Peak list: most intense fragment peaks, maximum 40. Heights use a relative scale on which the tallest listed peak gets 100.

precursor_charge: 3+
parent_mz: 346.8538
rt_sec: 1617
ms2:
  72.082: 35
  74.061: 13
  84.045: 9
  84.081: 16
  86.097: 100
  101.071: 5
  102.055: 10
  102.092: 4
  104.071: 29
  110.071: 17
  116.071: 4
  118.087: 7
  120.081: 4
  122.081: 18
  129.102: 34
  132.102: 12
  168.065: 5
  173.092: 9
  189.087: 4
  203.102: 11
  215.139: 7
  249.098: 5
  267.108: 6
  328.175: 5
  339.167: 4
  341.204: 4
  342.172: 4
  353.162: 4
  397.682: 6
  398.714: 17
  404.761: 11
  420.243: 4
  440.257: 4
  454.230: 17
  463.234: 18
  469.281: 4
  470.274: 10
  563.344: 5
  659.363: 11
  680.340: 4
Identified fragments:
  132.102 y(1) +L
  659.363 y(5)
  398.714 y(6)++ +H
  463.234 y(7)++ +E
  454.230 b(7)++
  215.139 a(2)
  84.045 imm(E-H2O)
  86.097 imm(L/I)
  102.055 imm(E)
  110.071 imm(H)
Peptide matches:
1. IEHYRHAL [secure, 99%]
Elemental formula: C47H71N15O12
Theoretical neutral mass: 1037.5407 Da
Precursor error: -1.0 ppm
Explained intensity: 43%
Backbone bonds with an ion: 4 of 7
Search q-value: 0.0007
Source protein: UDP-N-acetylglucosamine--peptide N-acetylglucosaminyltransferase 110 kDa subunit (OGT, O15294)
Residues: 109-116
Species: Homo sapiens
Observed mass: 1037.540 Da

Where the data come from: Sampled organism(s): Homo sapiens. Measurement was carried out with no protease digestion. These are HCD spectra acquired on Q Exactive.